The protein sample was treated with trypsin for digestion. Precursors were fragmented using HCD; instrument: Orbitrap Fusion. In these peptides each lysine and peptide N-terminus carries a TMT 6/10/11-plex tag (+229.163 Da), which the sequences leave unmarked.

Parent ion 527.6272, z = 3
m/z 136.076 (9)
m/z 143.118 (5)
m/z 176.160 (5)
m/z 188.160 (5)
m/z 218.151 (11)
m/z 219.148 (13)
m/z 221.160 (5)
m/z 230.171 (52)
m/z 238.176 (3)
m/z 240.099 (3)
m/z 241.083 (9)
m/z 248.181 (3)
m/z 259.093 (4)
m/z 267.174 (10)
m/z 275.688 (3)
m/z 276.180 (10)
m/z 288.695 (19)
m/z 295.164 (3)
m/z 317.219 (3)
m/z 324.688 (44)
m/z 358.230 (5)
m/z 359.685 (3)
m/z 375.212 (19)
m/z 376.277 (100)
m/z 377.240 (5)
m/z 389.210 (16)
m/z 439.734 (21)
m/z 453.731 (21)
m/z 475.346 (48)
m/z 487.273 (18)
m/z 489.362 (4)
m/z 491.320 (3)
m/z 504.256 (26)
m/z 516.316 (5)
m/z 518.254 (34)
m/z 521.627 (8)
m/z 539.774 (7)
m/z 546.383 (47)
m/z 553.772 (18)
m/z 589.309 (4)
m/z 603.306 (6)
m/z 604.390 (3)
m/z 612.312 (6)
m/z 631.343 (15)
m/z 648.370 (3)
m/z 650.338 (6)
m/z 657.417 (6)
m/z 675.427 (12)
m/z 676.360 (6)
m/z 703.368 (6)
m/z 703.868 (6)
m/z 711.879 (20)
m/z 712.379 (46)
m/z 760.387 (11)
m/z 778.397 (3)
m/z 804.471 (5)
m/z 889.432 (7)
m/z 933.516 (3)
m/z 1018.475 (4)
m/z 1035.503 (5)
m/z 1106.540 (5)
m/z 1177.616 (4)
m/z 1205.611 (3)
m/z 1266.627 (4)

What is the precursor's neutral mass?
1579.860 Da [(m/z − 1.00728) × 3].

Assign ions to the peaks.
{"intact tag": 230.171, "y2 2+": 238.176, "internal EE-H2O": 241.083, "internal EE": 259.093, "b2 2+": 267.174, "b3 2+": 324.688, "y1": 376.277, "b1": 377.240, "b4 2+": 389.210, "b5 2+": 453.731, "y2": 475.346, "b2-NH3": 516.316, "b6 2+": 518.254, "p-H2O 3+": 521.627, "y3": 546.383, "b7 2+": 553.772, "b8 2+": 603.306, "b3-NH3": 631.343, "b3": 648.370, "y4-H2O": 657.417, "y4": 675.427, "b4-NH3": 760.387, "y5": 804.471, "b5-NH3": 889.432, "y6": 933.516, "b6-NH3": 1018.475, "b6": 1035.503, "b7": 1106.540, "a8": 1177.616, "b8": 1205.611}

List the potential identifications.
FRDEEEAVK (0.99)